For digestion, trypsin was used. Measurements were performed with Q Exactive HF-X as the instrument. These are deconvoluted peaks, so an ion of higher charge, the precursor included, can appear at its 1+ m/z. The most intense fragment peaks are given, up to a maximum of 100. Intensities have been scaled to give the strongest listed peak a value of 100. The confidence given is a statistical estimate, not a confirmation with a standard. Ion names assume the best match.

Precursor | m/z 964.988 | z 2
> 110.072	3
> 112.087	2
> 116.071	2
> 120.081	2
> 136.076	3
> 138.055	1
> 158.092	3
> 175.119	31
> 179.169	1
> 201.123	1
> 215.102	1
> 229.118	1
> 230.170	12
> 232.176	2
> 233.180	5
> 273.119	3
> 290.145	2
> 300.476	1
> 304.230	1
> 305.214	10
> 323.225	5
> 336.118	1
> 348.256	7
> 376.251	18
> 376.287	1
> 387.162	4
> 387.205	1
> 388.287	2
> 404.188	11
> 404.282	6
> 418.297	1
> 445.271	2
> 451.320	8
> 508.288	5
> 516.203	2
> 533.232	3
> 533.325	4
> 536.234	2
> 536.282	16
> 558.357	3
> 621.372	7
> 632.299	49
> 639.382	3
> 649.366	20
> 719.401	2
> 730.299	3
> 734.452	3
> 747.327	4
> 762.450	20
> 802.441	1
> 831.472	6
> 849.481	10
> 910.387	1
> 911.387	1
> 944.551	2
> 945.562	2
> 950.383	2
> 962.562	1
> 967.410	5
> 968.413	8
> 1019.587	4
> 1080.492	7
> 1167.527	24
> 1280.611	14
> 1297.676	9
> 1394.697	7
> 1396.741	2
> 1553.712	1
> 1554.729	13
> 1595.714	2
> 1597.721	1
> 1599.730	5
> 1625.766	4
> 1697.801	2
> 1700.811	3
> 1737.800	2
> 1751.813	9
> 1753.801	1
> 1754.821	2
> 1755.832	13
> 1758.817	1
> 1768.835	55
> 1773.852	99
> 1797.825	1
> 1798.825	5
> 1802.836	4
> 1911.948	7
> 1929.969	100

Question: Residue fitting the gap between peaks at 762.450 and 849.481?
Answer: gap=87.031; residue=serine (S); residue mass=87.032

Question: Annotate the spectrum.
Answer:
- y1 +R, 175.119
- y2 +D, 290.145
- y3 +N, 404.188
- y4 +E, 533.232
- y5 +V, 632.299
- y6 +D, 747.327
- y7 +Y, 910.387
- y8 +G, 967.410
- y9 +L, 1080.492
- y10 +S, 1167.527
- y11 +I, 1280.611
- y13 +C[Carbamidomethyl]L, 1553.712
- b1 +[TMTpro]-A, 376.251
- b2 +C[Carbamidomethyl], 536.282
- b3 +L, 649.366
- b4 +I, 762.450
- b5 +S, 849.481
- b6 +L, 962.562
- b7 +G, 1019.587
- b9 +YD, 1297.676
- b10 +V, 1396.741
- y1-NH3, 158.092
- y2-NH3, 273.119
- y3-NH3, 387.162
- y4-NH3, 516.203
- y6-NH3, 730.299
- y8-NH3, 950.383
- b5-H2O, 831.472
- b6-H2O, 944.551
- a1, 348.256
- a2, 508.288
- a3, 621.372
- a4, 734.452
- int. IS, 201.123
- int. DV, 215.102
- int. VE, 229.118
- int. GYD, 336.118
- int. C[Carbamidomethyl]LI, 387.205
- R-NH3 immonium, 112.087
- Y immonium, 136.076
- whole tag, 305.214
- y7+i, 911.387

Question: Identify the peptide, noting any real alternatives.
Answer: [TMTpro]-AC[Carbamidomethyl]LISLGYDVENDR (near certain)

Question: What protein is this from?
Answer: Alpha-actinin-4 (ACTN4, A0A9F5IVS1), residues 661 to 674.

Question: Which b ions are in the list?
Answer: b1, b2, b3, b4, b5, b6, b7, b9 and b10.

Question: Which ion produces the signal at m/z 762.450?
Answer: The signal at m/z 762.450 corresponds to b4, namely the first 4 residues (ACLI), charge 1+.